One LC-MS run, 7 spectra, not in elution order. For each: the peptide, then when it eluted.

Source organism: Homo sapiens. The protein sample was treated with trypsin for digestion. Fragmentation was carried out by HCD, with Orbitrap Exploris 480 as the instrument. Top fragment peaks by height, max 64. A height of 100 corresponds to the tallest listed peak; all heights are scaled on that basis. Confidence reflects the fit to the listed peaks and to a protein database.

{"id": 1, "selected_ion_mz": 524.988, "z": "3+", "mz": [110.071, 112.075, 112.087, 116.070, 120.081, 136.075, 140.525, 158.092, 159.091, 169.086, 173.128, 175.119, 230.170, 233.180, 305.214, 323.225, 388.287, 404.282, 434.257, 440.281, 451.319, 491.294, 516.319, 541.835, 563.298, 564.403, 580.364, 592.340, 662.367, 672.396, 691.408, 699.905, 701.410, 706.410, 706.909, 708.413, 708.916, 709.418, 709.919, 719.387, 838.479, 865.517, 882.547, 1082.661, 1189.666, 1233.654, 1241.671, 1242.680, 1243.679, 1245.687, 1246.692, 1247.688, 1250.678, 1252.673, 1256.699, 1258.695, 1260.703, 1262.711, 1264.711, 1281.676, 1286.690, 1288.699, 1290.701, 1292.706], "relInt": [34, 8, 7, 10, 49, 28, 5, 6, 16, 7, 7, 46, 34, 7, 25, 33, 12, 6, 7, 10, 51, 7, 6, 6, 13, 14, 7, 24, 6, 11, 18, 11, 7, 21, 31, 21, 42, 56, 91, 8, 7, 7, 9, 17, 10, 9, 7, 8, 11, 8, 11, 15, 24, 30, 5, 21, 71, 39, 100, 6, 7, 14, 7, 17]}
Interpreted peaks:
- y1, 175.119
- y4, 882.547
- y6, 1082.661
- y6(2+), 541.835
- b1, 491.294
- b2, 592.340
- b3, 691.408
- b4, 838.479
- y1-NH3, 158.092
- y4-NH3, 865.517
- immonium R-NH3, 112.087
- immonium F, 120.081
- immonium W, 159.091
- whole tag, 305.214
Candidates:
* (tmtpro)-WTVFQK(tmtpro)R, probable
tR = 67.2 min

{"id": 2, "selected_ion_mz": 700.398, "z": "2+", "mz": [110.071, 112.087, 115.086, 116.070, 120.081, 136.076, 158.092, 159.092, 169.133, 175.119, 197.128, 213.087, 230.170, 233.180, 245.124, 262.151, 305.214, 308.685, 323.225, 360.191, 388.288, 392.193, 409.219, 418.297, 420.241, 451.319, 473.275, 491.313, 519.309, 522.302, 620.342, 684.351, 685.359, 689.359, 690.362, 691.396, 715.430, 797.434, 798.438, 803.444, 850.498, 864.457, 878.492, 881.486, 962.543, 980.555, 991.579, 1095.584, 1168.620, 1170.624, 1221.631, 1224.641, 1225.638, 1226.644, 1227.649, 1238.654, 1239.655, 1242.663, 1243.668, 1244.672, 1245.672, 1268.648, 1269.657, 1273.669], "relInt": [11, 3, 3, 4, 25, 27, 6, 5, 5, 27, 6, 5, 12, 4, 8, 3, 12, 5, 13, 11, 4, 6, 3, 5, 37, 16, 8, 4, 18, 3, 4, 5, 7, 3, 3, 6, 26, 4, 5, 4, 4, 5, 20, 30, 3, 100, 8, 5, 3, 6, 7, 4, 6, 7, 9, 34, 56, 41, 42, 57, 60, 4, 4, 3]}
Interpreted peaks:
- y1, 175.119
- y2, 262.151
- y3, 409.219
- y4, 522.302
- y7, 881.486
- y8, 980.555
- b1, 420.241
- b2, 519.309
- b4, 715.430
- b5, 878.492
- b6, 991.579
- y1-NH3, 158.092
- y2-NH3, 245.124
- y3-NH3, 392.193
- y7-NH3, 864.457
- y8-H2O, 962.543
- a2, 491.313
- a5, 850.498
- precursor-H2O(2+), 691.396
- int. VP-CO, 169.133
- int. VP, 197.128
- int. PVY, 360.191
- int. PVYL, 473.275
- int. PVYLF, 620.342
- immonium R-NH3, 112.087
- immonium F, 120.081
- immonium Y, 136.076
- whole tag, 305.214
Candidates:
* (tmtpro)-DVPVYLFSR, confident
tR = 88.8 min

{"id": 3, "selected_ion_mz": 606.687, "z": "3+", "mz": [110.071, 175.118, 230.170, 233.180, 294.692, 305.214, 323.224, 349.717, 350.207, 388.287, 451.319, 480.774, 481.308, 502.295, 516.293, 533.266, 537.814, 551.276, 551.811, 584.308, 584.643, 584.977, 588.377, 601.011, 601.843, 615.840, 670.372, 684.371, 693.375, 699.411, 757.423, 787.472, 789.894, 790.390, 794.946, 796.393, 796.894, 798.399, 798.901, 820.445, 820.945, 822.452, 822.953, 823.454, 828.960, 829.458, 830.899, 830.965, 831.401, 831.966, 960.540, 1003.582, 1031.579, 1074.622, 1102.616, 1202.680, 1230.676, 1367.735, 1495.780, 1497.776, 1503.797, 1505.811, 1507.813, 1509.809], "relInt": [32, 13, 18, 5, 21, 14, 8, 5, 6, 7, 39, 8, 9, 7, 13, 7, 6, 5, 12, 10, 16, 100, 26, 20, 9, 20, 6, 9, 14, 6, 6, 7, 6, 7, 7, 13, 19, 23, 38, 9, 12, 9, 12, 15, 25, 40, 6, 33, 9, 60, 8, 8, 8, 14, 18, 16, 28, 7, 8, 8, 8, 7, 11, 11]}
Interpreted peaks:
- y1, 451.319
- y2, 588.377
- y2(2+), 294.692
- y4, 787.472
- b5, 960.540
- b5(2+), 480.774
- b6, 1031.579
- b6(2+), 516.293
- b7, 1102.616
- b7(2+), 551.811
- b8, 1230.676
- b8(2+), 615.840
- b9, 1367.735
- b9(2+), 684.371
- y3-NH3, 699.411
- y3-NH3(2+), 350.207
- y9-H2O(2+), 670.372
- a6, 1003.582
- a7, 1074.622
- a8, 1202.680
- precursor-NH3(3+), 601.011
- immonium H, 110.071
- whole tag, 305.214
Candidates:
* (tmtpro)-RLEEQAAQHK(tmtpro), confident
tR = 29.3 min

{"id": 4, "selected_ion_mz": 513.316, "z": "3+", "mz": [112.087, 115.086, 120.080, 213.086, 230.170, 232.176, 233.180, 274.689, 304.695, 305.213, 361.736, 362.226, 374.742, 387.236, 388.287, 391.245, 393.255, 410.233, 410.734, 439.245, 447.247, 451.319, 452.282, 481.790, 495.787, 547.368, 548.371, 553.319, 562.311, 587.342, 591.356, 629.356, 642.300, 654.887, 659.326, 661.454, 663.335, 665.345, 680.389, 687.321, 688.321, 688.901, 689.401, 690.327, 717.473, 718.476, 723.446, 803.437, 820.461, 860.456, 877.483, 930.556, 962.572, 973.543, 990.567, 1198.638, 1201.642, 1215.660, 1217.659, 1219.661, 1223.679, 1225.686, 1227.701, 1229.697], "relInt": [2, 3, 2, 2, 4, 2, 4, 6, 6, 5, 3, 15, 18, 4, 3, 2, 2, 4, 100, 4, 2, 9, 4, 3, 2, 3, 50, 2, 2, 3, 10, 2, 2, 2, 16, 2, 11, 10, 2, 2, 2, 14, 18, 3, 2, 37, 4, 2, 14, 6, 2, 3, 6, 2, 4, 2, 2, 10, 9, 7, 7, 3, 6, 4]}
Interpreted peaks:
- y1, 451.319
- y2, 548.371
- y2(2+), 274.689
- y3, 661.454
- y4, 718.476
- y6, 930.556
- b1, 452.282
- b2(2+), 304.695
- b4, 820.461
- b4(2+), 410.734
- b5, 877.483
- b5(2+), 439.245
- b6, 990.567
- b6(2+), 495.787
- b2-NH3, 591.356
- b4-NH3, 803.437
- b5-NH3, 860.456
- b6-NH3, 973.543
- a6, 962.572
- int. PD, 213.086
- immonium R-NH3, 112.087
- immonium F, 120.080
- whole tag, 305.213
Candidates:
* (tmtpro)-FRPDGLPK(tmtpro), confident
tR = 61.1 min

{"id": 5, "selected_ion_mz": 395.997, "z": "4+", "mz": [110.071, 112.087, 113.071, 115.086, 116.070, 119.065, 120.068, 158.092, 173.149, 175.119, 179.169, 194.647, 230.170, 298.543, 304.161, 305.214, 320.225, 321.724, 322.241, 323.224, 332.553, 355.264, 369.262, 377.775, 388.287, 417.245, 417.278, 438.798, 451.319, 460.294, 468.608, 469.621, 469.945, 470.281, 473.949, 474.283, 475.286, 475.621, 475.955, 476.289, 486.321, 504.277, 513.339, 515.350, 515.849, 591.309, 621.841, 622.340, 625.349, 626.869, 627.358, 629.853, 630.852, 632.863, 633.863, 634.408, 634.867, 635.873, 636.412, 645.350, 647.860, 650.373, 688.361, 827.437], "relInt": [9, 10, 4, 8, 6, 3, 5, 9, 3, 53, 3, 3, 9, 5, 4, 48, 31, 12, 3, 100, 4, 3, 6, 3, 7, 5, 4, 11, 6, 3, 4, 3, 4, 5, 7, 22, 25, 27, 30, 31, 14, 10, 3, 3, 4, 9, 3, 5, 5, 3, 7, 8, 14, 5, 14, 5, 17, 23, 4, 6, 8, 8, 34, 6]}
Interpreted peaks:
- y1, 175.119
- y2, 304.161
- y3, 417.245
- y4, 504.277
- y5, 591.309
- y6, 688.361
- b1(2+), 369.262
- b2(3+), 298.543
- b7(3+), 469.621
- y1-NH3, 158.092
- y7-NH3, 827.437
- b2-NH3(2+), 438.798
- immonium R-NH3, 112.087
- whole tag, 305.214
Candidates:
* (tmtpro)-K(tmtpro)RPSSLER, confident
tR = 24.7 min

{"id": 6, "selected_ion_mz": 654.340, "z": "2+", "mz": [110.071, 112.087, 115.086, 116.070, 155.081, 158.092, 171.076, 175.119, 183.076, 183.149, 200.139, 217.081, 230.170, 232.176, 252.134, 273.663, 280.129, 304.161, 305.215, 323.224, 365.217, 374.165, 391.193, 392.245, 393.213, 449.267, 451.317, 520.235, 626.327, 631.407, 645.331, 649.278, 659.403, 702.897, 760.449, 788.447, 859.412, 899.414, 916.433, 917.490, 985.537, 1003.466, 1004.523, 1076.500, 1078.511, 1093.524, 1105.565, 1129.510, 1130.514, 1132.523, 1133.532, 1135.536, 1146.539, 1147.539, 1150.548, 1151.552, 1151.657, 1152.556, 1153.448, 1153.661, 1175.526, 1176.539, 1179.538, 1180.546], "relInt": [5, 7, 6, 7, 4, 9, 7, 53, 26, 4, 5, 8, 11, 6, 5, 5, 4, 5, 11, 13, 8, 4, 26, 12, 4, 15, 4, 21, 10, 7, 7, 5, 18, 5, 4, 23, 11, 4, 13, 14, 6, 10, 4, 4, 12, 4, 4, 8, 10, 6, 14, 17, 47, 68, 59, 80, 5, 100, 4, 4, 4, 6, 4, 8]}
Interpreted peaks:
- y1, 175.119
- y2, 304.161
- y3, 391.193
- y4, 520.235
- y5, 649.278
- y7, 859.412
- y8, 916.433
- b1, 392.245
- b2, 449.267
- b4, 659.403
- b5, 788.447
- b6, 917.490
- b7, 1004.523
- y1-NH3, 158.092
- y3-NH3, 374.165
- y8-NH3, 899.414
- a4, 631.407
- a5, 760.449
- precursor-H2O(2+), 645.331
- immonium R-NH3, 112.087
- whole tag, 305.215
Candidates:
* (tmtpro)-SGPLEESER, confident
tR = 33.6 min

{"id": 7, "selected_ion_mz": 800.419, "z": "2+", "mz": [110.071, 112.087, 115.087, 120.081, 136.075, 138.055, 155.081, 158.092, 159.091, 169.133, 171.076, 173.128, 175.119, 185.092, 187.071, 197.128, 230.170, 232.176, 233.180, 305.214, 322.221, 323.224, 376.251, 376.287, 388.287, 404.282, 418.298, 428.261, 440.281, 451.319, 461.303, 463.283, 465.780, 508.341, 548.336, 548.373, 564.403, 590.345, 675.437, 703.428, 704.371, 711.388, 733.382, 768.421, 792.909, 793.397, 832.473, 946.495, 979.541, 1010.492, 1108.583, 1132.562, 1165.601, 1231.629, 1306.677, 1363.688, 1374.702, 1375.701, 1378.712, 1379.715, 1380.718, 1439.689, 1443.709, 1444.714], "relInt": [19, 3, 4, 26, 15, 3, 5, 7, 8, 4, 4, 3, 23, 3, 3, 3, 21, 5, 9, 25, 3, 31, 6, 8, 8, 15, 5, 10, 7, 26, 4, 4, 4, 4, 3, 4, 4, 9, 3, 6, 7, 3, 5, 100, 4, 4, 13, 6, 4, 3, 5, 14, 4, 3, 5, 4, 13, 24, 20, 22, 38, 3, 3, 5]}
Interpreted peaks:
- y1, 175.119
- y8, 1010.492
- b1, 404.282
- b2, 461.303
- b3, 590.345
- b4, 703.428
- b5, 832.473
- b6, 979.541
- b7, 1108.583
- b8, 1165.601
- y1-NH3, 158.092
- y4-CH4SO, 428.261
- y6-CH4SO, 704.371
- y8-CH4SO, 946.495
- y10-CH4SO, 1132.562
- a1, 376.287
- a4, 675.437
- precursor-CH4SO(2+), 768.421
- immonium R-NH3, 112.087
- immonium F, 120.081
- whole tag, 305.214
Candidates:
* (tmtpro)-VGEIEFEGLM(ox)R, confident
tR = 82.4 min